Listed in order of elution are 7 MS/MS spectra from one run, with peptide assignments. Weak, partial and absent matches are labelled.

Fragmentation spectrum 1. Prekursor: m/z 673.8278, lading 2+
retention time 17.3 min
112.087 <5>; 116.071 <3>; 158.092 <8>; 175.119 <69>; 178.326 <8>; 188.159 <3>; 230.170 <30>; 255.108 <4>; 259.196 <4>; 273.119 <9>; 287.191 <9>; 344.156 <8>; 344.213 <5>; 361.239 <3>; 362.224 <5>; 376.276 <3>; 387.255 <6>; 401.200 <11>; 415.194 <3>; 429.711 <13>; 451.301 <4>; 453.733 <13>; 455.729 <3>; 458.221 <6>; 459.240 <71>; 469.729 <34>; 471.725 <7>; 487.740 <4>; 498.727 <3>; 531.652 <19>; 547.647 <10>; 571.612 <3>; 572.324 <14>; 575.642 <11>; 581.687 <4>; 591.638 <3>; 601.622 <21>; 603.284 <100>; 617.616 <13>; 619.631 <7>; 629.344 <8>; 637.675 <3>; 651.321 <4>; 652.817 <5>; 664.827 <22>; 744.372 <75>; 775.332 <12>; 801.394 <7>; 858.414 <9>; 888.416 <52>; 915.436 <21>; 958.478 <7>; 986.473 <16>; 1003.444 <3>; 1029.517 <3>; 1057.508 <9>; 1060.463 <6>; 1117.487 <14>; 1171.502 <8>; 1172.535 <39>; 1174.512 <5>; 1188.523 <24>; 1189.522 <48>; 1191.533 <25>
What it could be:
1. (tmt)-GGN(deam)IGDGGGAADR 99%
Modified residues: a TMT 6/10/11-plex tag on the N-terminus and deamidation on N3
Bonds covered: 12 of 12
Protein: Transitional endoplasmic reticulum ATPase (Vcp, Q01853)
Precursor neutral mass: 1345.641 Da
Residues whose order the peaks leave open: none
Fragment ions:
112.087 <5> <immonium R-NH3>; 116.071 <3> <n/a>; 158.092 <8> <y1-NH3>; 175.119 <69> <y1>; 178.326 <8> <n/a>; 188.159 <3> <n/a>; 230.170 <30> <cleaved tag>; 255.108 <4> <n/a>; 259.196 <4> <a1>; 273.119 <9> <y2-NH3>; 287.191 <9> <b1>; 344.156 <8> <y3-NH3>; 344.213 <5> <b2>; 361.239 <3> <n/a>; 362.224 <5> <n/a>; 376.276 <3> <n/a>; 387.255 <6> <n/a>; 401.200 <11> <n/a>; 415.194 <3> <y4-NH3>; 429.711 <13> <n/a>; 451.301 <4> <n/a>; 453.733 <13> <n/a>; 455.729 <3> <n/a>; 458.221 <6> <n/a>; 459.240 <71> <b3>; 469.729 <34> <n/a>; 471.725 <7> <n/a>; 487.740 <4> <n/a>; 498.727 <3> <n/a>; 531.652 <19> <n/a>; 547.647 <10> <n/a>; 571.612 <3> <n/a>; 572.324 <14> <b4>; 575.642 <11> <n/a>; 581.687 <4> <n/a>; 591.638 <3> <n/a>; 601.622 <21> <n/a>; 603.284 <100> <y7>; 617.616 <13> <n/a>; 619.631 <7> <n/a>; 629.344 <8> <b5>; 637.675 <3> <n/a>; 651.321 <4> <n/a>; 652.817 <5> <n/a>; 664.827 <22> <precursor-H2O^2>; 744.372 <75> <b6>; 775.332 <12> <y9>; 801.394 <7> <b7>; 858.414 <9> <b8>; 888.416 <52> <y10>; 915.436 <21> <b9>; 958.478 <7> <a10>; 986.473 <16> <b10>; 1003.444 <3> <y11>; 1029.517 <3> <a11>; 1057.508 <9> <b11>; 1060.463 <6> <y12>; 1117.487 <14> <n/a>; 1171.502 <8> <n/a>; 1172.535 <39> <b12>; 1174.512 <5> <n/a>; 1188.523 <24> <n/a>; 1189.522 <48> <n/a>; 1191.533 <25> <n/a>

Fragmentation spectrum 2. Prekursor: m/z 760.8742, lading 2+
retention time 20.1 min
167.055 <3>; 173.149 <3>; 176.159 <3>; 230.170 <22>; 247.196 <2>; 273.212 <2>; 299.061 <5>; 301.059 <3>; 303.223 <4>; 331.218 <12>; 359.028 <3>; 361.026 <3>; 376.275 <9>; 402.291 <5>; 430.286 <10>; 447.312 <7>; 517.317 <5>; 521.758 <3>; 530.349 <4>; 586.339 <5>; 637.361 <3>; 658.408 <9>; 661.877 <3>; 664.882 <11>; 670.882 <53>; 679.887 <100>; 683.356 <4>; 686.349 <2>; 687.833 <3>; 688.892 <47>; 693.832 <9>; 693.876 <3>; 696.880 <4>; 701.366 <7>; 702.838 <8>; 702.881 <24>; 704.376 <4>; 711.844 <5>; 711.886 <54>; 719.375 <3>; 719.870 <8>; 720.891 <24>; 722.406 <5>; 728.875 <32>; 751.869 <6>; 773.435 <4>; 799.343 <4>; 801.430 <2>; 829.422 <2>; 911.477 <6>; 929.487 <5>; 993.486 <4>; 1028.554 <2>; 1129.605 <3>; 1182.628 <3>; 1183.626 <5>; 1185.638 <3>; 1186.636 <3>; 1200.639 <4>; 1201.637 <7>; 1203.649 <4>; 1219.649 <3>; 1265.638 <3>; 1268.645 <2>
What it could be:
1. (tmt)-TVSS(ph)DQM(ox)AK(tmt) 95%
Modified residues: a TMT 6/10/11-plex tag on the N-terminus, phosphorylation on S4, oxidation on M7 and a TMT 6/10/11-plex tag on K9
Bonds covered: 6 of 8
Protein: Carbonic anhydrase 3 (Ca3, P16015)
Precursor neutral mass: 1519.734 Da
Peptide ends: one end was not made by the enzyme
Residues whose order the peaks leave open: S4-D5, Q6-M7
Fragment ions:
167.055 <3> <n/a>; 173.149 <3> <n/a>; 176.159 <3> <n/a>; 230.170 <22> <cleaved tag>; 247.196 <2> <n/a>; 273.212 <2> <n/a>; 299.061 <5> <n/a>; 301.059 <3> <n/a>; 303.223 <4> <a1>; 331.218 <12> <b1>; 359.028 <3> <n/a>; 361.026 <3> <n/a>; 376.275 <9> <y1>; 402.291 <5> <a2>; 430.286 <10> <b2>; 447.312 <7> <y2>; 517.317 <5> <b3>; 521.758 <3> <n/a>; 530.349 <4> <y3-CH4SO>; 586.339 <5> <b4-H3PO4>; 637.361 <3> <n/a>; 658.408 <9> <y4-CH4SO>; 661.877 <3> <n/a>; 664.882 <11> <n/a>; 670.882 <53> <n/a>; 679.887 <100> <n/a>; 683.356 <4> <n/a>; 686.349 <2> <n/a>; 687.833 <3> <n/a>; 688.892 <47> <n/a>; 693.832 <9> <n/a>; 693.876 <3> <n/a>; 696.880 <4> <n/a>; 701.366 <7> <b5-H3PO4>; 702.838 <8> <n/a>; 702.881 <24> <n/a>; 704.376 <4> <n/a>; 711.844 <5> <n/a>; 711.886 <54> <precursor-H3PO4^2>; 719.375 <3> <n/a>; 719.870 <8> <n/a>; 720.891 <24> <n/a>; 722.406 <5> <y4>; 728.875 <32> <precursor-CH4SO^2>; 751.869 <6> <precursor-H2O^2>; 773.435 <4> <y5-CH4SO>; 799.343 <4> <b5>; 801.430 <2> <n/a>; 829.422 <2> <b6-H3PO4>; 911.477 <6> <n/a>; 929.487 <5> <n/a>; 993.486 <4> <y7-H3PO4>; 1028.554 <2> <n/a>; 1129.605 <3> <n/a>; 1182.628 <3> <n/a>; 1183.626 <5> <n/a>; 1185.638 <3> <n/a>; 1186.636 <3> <n/a>; 1200.639 <4> <n/a>; 1201.637 <7> <n/a>; 1203.649 <4> <n/a>; 1219.649 <3> <n/a>; 1265.638 <3> <n/a>; 1268.645 <2> <n/a>

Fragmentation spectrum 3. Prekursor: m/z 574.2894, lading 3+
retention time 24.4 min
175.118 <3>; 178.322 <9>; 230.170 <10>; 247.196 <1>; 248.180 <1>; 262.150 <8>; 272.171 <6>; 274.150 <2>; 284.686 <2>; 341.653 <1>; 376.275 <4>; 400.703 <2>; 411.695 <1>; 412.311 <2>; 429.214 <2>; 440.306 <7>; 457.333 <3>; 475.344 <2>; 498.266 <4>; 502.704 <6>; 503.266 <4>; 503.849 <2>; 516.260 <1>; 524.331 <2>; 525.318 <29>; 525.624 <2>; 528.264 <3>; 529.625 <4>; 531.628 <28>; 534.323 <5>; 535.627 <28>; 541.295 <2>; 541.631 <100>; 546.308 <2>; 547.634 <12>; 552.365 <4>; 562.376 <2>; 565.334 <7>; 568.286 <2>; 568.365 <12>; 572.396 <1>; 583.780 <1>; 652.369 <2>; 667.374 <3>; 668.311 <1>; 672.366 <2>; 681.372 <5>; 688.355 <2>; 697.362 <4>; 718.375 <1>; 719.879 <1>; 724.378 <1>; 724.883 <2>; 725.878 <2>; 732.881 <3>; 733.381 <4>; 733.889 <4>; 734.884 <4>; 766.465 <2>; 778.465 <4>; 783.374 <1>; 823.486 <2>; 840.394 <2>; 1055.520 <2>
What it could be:
1. (tmt)-PLQPTGPSS(ph)RESR 55%
2. (tmt)-PLQPTGPS(ph)SRESR 45%
Protein: Histidine-rich calcium-binding protein (Hrc, Q9WVE4)
Precursor neutral mass: 1719.846 Da
Fragment ions (top candidate):
175.118 <3> <y1>; 178.322 <9> <n/a>; 230.170 <10> <cleaved tag>; 247.196 <1> <n/a>; 248.180 <1> <n/a>; 262.150 <8> <y2>; 272.171 <6> <n/a>; 274.150 <2> <y4^2>; 284.686 <2> <n/a>; 341.653 <1> <n/a>; 376.275 <4> <n/a>; 400.703 <2> <y7-H3PO4^2>; 411.695 <1> <n/a>; 412.311 <2> <a2>; 429.214 <2> <y8-H3PO4^2>; 440.306 <7> <b2>; 457.333 <3> <n/a>; 475.344 <2> <n/a>; 498.266 <4> <n/a>; 502.704 <6> <n/a>; 503.266 <4> <n/a>; 503.849 <2> <n/a>; 516.260 <1> <n/a>; 524.331 <2> <n/a>; 525.318 <29> <n/a>; 525.624 <2> <n/a>; 528.264 <3> <y10-H3PO4^2>; 529.625 <4> <n/a>; 531.628 <28> <n/a>; 534.323 <5> <n/a>; 535.627 <28> <n/a>; 541.295 <2> <n/a>; 541.631 <100> <precursor-H3PO4^3>; 546.308 <2> <n/a>; 547.634 <12> <n/a>; 552.365 <4> <n/a>; 562.376 <2> <n/a>; 565.334 <7> <n/a>; 568.286 <2> <precursor-H2O^3>; 568.365 <12> <b3>; 572.396 <1> <n/a>; 583.780 <1> <n/a>; 652.369 <2> <n/a>; 667.374 <3> <n/a>; 668.311 <1> <n/a>; 672.366 <2> <n/a>; 681.372 <5> <b11-H3PO4^2>; 688.355 <2> <n/a>; 697.362 <4> <n/a>; 718.375 <1> <n/a>; 719.879 <1> <n/a>; 724.378 <1> <n/a>; 724.883 <2> <b12-H3PO4^2>; 725.878 <2> <n/a>; 732.881 <3> <n/a>; 733.381 <4> <n/a>; 733.889 <4> <n/a>; 734.884 <4> <n/a>; 766.465 <2> <b5>; 778.465 <4> <n/a>; 783.374 <1> <n/a>; 823.486 <2> <b6>; 840.394 <2> <n/a>; 1055.520 <2> <y10-H3PO4>

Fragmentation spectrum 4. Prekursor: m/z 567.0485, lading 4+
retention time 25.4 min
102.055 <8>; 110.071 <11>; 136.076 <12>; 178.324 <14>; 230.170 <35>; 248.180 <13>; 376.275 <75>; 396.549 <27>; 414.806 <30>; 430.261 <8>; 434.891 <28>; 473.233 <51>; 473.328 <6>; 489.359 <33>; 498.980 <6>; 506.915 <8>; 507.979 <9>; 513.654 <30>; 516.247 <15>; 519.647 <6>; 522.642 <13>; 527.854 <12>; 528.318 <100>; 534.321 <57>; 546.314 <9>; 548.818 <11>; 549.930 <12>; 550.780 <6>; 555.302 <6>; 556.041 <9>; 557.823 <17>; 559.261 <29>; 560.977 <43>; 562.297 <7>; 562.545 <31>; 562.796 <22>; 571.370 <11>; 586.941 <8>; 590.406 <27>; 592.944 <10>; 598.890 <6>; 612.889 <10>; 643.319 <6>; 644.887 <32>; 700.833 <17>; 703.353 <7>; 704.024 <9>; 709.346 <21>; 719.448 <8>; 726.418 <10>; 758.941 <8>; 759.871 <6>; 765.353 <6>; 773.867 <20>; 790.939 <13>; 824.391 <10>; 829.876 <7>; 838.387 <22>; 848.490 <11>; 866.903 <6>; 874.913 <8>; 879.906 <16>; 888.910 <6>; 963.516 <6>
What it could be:
1. (tmt)-RGETSGRVDDN(deam)EETIK(tmt) 80%
Precursor neutral mass: 2264.165 Da
Fragment ions:
102.055 <8> <immonium E>; 110.071 <11> <n/a>; 136.076 <12> <n/a>; 178.324 <14> <n/a>; 230.170 <35> <cleaved tag>; 248.180 <13> <n/a>; 376.275 <75> <y1>; 396.549 <27> <b9^3>; 414.806 <30> <n/a>; 430.261 <8> <n/a>; 434.891 <28> <b10^3>; 473.233 <51> <b11^3>; 473.328 <6> <n/a>; 489.359 <33> <y2>; 498.980 <6> <n/a>; 506.915 <8> <n/a>; 507.979 <9> <n/a>; 513.654 <30> <n/a>; 516.247 <15> <b12^3>; 519.647 <6> <n/a>; 522.642 <13> <n/a>; 527.854 <12> <n/a>; 528.318 <100> <n/a>; 534.321 <57> <n/a>; 546.314 <9> <n/a>; 548.818 <11> <n/a>; 549.930 <12> <n/a>; 550.780 <6> <n/a>; 555.302 <6> <b3-NH3>; 556.041 <9> <n/a>; 557.823 <17> <n/a>; 559.261 <29> <b13^3>; 560.977 <43> <n/a>; 562.297 <7> <n/a>; 562.545 <31> <precursor-H2O^4>; 562.796 <22> <precursor-NH3^4>; 571.370 <11> <n/a>; 586.941 <8> <n/a>; 590.406 <27> <y3>; 592.944 <10> <b14^3>; 598.890 <6> <n/a>; 612.889 <10> <n/a>; 643.319 <6> <b10-NH3^2>; 644.887 <32> <n/a>; 700.833 <17> <b11-NH3^2>; 703.353 <7> <n/a>; 704.024 <9> <n/a>; 709.346 <21> <b11^2>; 719.448 <8> <y4>; 726.418 <10> <n/a>; 758.941 <8> <n/a>; 759.871 <6> <n/a>; 765.353 <6> <b12-NH3^2>; 773.867 <20> <b12^2>; 790.939 <13> <n/a>; 824.391 <10> <n/a>; 829.876 <7> <b13-NH3^2>; 838.387 <22> <b13^2>; 848.490 <11> <y5>; 866.903 <6> <n/a>; 874.913 <8> <n/a>; 879.906 <16> <b14-H2O^2>; 888.910 <6> <b14^2>; 963.516 <6> <y6>

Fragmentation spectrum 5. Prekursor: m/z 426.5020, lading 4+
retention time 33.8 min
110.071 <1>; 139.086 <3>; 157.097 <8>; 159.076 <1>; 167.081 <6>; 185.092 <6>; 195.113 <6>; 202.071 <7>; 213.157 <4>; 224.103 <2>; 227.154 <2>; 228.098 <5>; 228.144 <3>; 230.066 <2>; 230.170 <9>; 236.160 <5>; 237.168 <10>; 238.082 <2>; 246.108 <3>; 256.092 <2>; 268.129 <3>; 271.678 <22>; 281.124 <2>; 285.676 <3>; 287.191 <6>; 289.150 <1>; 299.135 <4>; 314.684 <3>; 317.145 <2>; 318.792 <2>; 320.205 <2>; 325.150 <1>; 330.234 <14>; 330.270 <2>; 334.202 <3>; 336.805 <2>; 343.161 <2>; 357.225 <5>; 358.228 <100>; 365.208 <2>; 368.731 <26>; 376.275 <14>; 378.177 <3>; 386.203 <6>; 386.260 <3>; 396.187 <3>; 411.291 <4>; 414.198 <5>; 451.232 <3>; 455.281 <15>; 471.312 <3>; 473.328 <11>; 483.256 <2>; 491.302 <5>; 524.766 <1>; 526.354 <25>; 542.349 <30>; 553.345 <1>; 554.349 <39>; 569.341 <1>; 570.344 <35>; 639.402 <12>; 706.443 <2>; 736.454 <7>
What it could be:
1. (tmt)-GAPVPSTGAPPS(-h2o)PK(tmt) 90%
Modified residues: a TMT 6/10/11-plex tag on the N-terminus, dehydration on S12 and a TMT 6/10/11-plex tag on K14
Bonds covered: 9 of 13
Protein: Nascent polypeptide-associated complex subunit alpha, muscle-specific form (Naca, P70670)
Precursor neutral mass: 1701.979 Da
Residues whose order the peaks leave open: P5-A9
Fragment ions:
110.071 <1> <n/a>; 139.086 <3> <PS(-h2o)-CO internal>; 157.097 <8> <PS-CO internal>; 159.076 <1> <TG internal>; 167.081 <6> <PS(-h2o) internal>; 185.092 <6> <PS internal>; 195.113 <6> <PP internal>; 202.071 <7> <n/a>; 213.157 <4> <n/a>; 224.103 <2> <n/a>; 227.154 <2> <n/a>; 228.098 <5> <STG-H2O internal>; 228.144 <3> <n/a>; 230.066 <2> <n/a>; 230.170 <9> <cleaved tag>; 236.160 <5> <n/a>; 237.168 <10> <y2^2>; 238.082 <2> <n/a>; 246.108 <3> <STG internal>; 256.092 <2> <n/a>; 268.129 <3> <n/a>; 271.678 <22> <y3^2>; 281.124 <2> <n/a>; 285.676 <3> <n/a>; 287.191 <6> <b1>; 289.150 <1> <n/a>; 299.135 <4> <n/a>; 314.684 <3> <n/a>; 317.145 <2> <STGA internal>; 318.792 <2> <n/a>; 320.205 <2> <y4^2>; 325.150 <1> <n/a>; 330.234 <14> <a2>; 330.270 <2> <n/a>; 334.202 <3> <n/a>; 336.805 <2> <n/a>; 343.161 <2> <PSTG internal>; 357.225 <5> <n/a>; 358.228 <100> <b2>; 365.208 <2> <n/a>; 368.731 <26> <y5^2>; 376.275 <14> <y1>; 378.177 <3> <n/a>; 386.203 <6> <n/a>; 386.260 <3> <n/a>; 396.187 <3> <n/a>; 411.291 <4> <n/a>; 414.198 <5> <PSTGA internal>; 451.232 <3> <n/a>; 455.281 <15> <b3>; 471.312 <3> <n/a>; 473.328 <11> <y2>; 483.256 <2> <n/a>; 491.302 <5> <n/a>; 524.766 <1> <n/a>; 526.354 <25> <a4>; 542.349 <30> <y3>; 553.345 <1> <n/a>; 554.349 <39> <b4>; 569.341 <1> <n/a>; 570.344 <35> <n/a>; 639.402 <12> <y4>; 706.443 <2> <n/a>; 736.454 <7> <y5>

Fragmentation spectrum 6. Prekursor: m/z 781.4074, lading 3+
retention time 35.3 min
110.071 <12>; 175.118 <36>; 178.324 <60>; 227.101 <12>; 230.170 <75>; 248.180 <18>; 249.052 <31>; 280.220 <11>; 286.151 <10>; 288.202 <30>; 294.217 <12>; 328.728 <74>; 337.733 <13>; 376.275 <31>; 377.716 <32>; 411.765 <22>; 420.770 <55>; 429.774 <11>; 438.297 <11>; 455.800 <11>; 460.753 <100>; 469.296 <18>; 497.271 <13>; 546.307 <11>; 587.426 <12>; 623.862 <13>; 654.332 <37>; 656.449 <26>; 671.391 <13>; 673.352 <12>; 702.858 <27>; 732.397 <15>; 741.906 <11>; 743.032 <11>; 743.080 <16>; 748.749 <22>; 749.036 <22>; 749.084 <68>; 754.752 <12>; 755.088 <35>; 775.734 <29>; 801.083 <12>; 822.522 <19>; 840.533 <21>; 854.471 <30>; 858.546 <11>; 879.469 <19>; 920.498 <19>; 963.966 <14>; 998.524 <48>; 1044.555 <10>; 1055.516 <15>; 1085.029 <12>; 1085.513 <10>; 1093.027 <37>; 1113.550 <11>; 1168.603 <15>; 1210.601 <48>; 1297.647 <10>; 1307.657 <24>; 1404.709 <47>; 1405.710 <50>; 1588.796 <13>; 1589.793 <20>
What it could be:
1. (tmt)-K(tmt)S(ph)PSPPPDGSPAATPEIR 99%
Modified residues: a TMT 6/10/11-plex tag on the N-terminus, a TMT 6/10/11-plex tag on K1 and phosphorylation on S2
Bonds covered: 10 of 17
Protein: Myc box-dependent-interacting protein 1 (Bin1, O08539)
Precursor neutral mass: 2341.200 Da
Peptide ends: one end was not made by the enzyme
Residues whose order the peaks leave open: P3-S4, G9-S10, P11-E16
Fragment ions:
110.071 <12> <n/a>; 175.118 <36> <y1>; 178.324 <60> <n/a>; 227.101 <12> <PE internal>; 230.170 <75> <cleaved tag>; 248.180 <18> <n/a>; 249.052 <31> <n/a>; 280.220 <11> <n/a>; 286.151 <10> <n/a>; 288.202 <30> <y2>; 294.217 <12> <b1^2>; 328.728 <74> <b2-H3PO4^2>; 337.733 <13> <n/a>; 376.275 <31> <n/a>; 377.716 <32> <b2^2>; 411.765 <22> <n/a>; 420.770 <55> <b4-H3PO4^2>; 429.774 <11> <n/a>; 438.297 <11> <n/a>; 455.800 <11> <n/a>; 460.753 <100> <b4-H2O^2>; 469.296 <18> <b5-H3PO4^2>; 497.271 <13> <y4-NH3>; 546.307 <11> <n/a>; 587.426 <12> <b1>; 623.862 <13> <b8-H3PO4^2>; 654.332 <37> <y13^2>; 656.449 <26> <b2-H3PO4>; 671.391 <13> <n/a>; 673.352 <12> <n/a>; 702.858 <27> <y14^2>; 732.397 <15> <n/a>; 741.906 <11> <n/a>; 743.032 <11> <n/a>; 743.080 <16> <n/a>; 748.749 <22> <precursor-H3PO4^3>; 749.036 <22> <n/a>; 749.084 <68> <n/a>; 754.752 <12> <n/a>; 755.088 <35> <n/a>; 775.734 <29> <precursor-NH3^3>; 801.083 <12> <n/a>; 822.522 <19> <n/a>; 840.533 <21> <b4-H3PO4>; 854.471 <30> <y8>; 858.546 <11> <n/a>; 879.469 <19> <n/a>; 920.498 <19> <b4-H2O>; 963.966 <14> <n/a>; 998.524 <48> <y10>; 1044.555 <10> <n/a>; 1055.516 <15> <n/a>; 1085.029 <12> <n/a>; 1085.513 <10> <n/a>; 1093.027 <37> <n/a>; 1113.550 <11> <y11>; 1168.603 <15> <n/a>; 1210.601 <48> <y12>; 1297.647 <10> <n/a>; 1307.657 <24> <y13>; 1404.709 <47> <y14>; 1405.710 <50> <y14 13C>; 1588.796 <13> <y16>; 1589.793 <20> <y16 13C>

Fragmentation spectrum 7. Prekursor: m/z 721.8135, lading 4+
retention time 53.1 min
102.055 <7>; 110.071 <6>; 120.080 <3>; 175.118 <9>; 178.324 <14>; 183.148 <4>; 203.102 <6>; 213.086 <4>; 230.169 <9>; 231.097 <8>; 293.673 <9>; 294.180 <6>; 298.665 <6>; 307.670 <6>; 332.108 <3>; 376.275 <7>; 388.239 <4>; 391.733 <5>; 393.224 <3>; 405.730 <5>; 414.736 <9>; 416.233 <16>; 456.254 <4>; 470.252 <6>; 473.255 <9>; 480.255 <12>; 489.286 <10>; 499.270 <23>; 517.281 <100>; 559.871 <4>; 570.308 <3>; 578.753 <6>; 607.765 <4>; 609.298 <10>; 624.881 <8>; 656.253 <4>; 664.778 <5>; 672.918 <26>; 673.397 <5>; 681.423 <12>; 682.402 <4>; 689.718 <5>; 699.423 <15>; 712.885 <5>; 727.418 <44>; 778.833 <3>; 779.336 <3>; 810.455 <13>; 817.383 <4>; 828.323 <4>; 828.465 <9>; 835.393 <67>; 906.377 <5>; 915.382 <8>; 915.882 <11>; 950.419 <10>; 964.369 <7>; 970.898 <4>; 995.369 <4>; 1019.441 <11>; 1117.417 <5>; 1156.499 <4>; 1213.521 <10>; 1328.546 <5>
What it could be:
1. (tmt)-GQ(deam)TPLTEGSEDLDGHS(ph)DPEESFAR 90%
Modified residues: a TMT 6/10/11-plex tag on the N-terminus, deamidation on Q2 and phosphorylation on S16
Bonds covered: 13 of 23
Protein: Reticulophagy regulator 3 (Retreg3, Q9CQV4)
Precursor neutral mass: 2883.225 Da
Residues whose order the peaks leave open: G1-Q2, P4-L5, G8-D13, G14-H15, P18-E19, F22-A23
Fragment ions:
102.055 <7> <immonium E>; 110.071 <6> <immonium H>; 120.080 <3> <immonium F>; 175.118 <9> <y1>; 178.324 <14> <n/a>; 183.148 <4> <n/a>; 203.102 <6> <Q(deam)T-CO internal>; 213.086 <4> <DP internal>; 230.169 <9> <cleaved tag>; 231.097 <8> <Q(deam)T internal>; 293.673 <9> <n/a>; 294.180 <6> <n/a>; 298.665 <6> <n/a>; 307.670 <6> <n/a>; 332.108 <3> <SED internal>; 376.275 <7> <n/a>; 388.239 <4> <a2>; 391.733 <5> <n/a>; 393.224 <3> <y3>; 405.730 <5> <n/a>; 414.736 <9> <n/a>; 416.233 <16> <b2>; 456.254 <4> <n/a>; 470.252 <6> <n/a>; 473.255 <9> <n/a>; 480.255 <12> <y4>; 489.286 <10> <a3>; 499.270 <23> <b3-H2O>; 517.281 <100> <b3>; 559.871 <4> <n/a>; 570.308 <3> <n/a>; 578.753 <6> <y10-H3PO4^2>; 607.765 <4> <n/a>; 609.298 <10> <y5>; 624.881 <8> <n/a>; 656.253 <4> <y11^2>; 664.778 <5> <y12-H3PO4^2>; 672.918 <26> <n/a>; 673.397 <5> <n/a>; 681.423 <12> <n/a>; 682.402 <4> <n/a>; 689.718 <5> <n/a>; 699.423 <15> <a5>; 712.885 <5> <n/a>; 727.418 <44> <b5>; 778.833 <3> <y14-H3PO4^2>; 779.336 <3> <y14-H3PO4^2 13C>; 810.455 <13> <b6-H2O>; 817.383 <4> <y7-H2O>; 828.323 <4> <n/a>; 828.465 <9> <b6>; 835.393 <67> <y7>; 906.377 <5> <n/a>; 915.382 <8> <y17-H3PO4^2>; 915.882 <11> <y17-H3PO4^2 13C>; 950.419 <10> <y8>; 964.369 <7> <y17^2>; 970.898 <4> <n/a>; 995.369 <4> <n/a>; 1019.441 <11> <y9-H3PO4>; 1117.417 <5> <y9>; 1156.499 <4> <y10-H3PO4>; 1213.521 <10> <y11-H3PO4>; 1328.546 <5> <y12-H3PO4>

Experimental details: Derived from Mus musculus. Sample conditions: strain: C57BL/6J; material: quadriceps muscle; extract: TiO2 phosphopeptide enrichment (acetyl-lysine flow-through); sex: female; mixed groups: young, aged, aged + Corylin, pooled reference. Digested with trypsin. Spectra were acquired on Orbitrap Fusion Lumos.